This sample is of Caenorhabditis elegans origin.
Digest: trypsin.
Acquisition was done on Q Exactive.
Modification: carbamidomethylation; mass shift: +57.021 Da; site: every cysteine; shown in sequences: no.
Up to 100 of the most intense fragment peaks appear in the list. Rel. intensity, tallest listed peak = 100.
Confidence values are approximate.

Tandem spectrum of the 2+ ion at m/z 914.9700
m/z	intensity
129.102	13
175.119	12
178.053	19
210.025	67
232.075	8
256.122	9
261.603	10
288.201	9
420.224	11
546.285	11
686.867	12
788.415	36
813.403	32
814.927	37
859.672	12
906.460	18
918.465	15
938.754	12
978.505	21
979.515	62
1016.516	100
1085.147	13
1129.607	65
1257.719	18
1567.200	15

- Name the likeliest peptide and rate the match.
  AEAGENKIVELEEELR, 0.99

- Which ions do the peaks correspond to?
  * 175.119 = y1
* 288.201 = y2
* 546.285 = y4
* 788.415 = y6
* 813.403 = b8
* 814.927 = y14++
* 906.460 = precursor-NH3++
* 1016.516 = y8
* 1129.607 = y9
* 1257.719 = y10